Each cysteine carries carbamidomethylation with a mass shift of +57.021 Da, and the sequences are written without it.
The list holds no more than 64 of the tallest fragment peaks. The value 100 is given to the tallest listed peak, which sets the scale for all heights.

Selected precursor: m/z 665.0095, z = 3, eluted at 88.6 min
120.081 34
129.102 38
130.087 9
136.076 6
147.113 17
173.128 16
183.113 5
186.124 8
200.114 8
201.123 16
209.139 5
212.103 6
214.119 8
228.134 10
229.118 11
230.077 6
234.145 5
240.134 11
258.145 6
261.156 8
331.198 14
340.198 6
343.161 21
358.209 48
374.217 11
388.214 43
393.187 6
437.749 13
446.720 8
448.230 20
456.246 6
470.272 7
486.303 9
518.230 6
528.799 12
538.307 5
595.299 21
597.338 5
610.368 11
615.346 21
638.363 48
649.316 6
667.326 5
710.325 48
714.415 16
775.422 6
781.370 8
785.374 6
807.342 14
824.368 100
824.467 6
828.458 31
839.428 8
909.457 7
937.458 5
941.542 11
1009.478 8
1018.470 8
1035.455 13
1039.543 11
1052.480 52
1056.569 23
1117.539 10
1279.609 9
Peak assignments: 120.081 is Imm-F | 129.102 is y1-H2O+ | 130.087 is y1-NH3+ | 147.113 is y1+ | 186.124 is internal-NV-CO | 200.114 is b1+ | 201.123 is internal-ID-CO | 212.103 is internal-PN | 214.119 is internal-NV | 228.134 is internal-NI | 229.118 is internal-ID | 230.077 is internal-DN | 240.134 is internal-EK-H2O | 258.145 is internal-EK | 261.156 is y2+ | 340.198 is y3-H2O+ | 343.161 is internal-DNI | 358.209 is y3+ | 448.230 is b3+ | 456.246 is internal-NIDL | 486.303 is y4+ | 518.230 is b8-NH3++ | 595.299 is b4+ | 597.338 is y5-H2O+ | 615.346 is y5+ | 710.325 is b5+ | 714.415 is y6+ | 807.342 is b6-NH3+ | 824.368 is b6+ | 828.458 is y7+ | 909.457 is a7+ | 937.458 is b7+ | 941.542 is y8+ | 1035.455 is b8-NH3+ | 1039.543 is y9-NH3+ | 1052.480 is b8+ | 1056.569 is y9+ | 1279.609 is b10+
Best candidate: [Carbamyl]-RTFFDNIDLNVEKPNK - 85%
PTMs: carbamylation on the N-terminus
Formula: C88H137N25O28
Share of listed intensity explained: 71%
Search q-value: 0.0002
Protein: Kinesin-like protein KIF20B isoform X1 (LOC113499871, A0A7E5W7P1)
Position in protein: 1082-1097
Protein's organism: Trichoplusia ni
Order taken from the database: T2-F3

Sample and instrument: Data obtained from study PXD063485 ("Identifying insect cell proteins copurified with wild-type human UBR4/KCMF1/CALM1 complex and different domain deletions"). organism=Trichoplusia ni. Cleaved with trypsin. Acquired on Orbitrap Exploris 480 with HCD.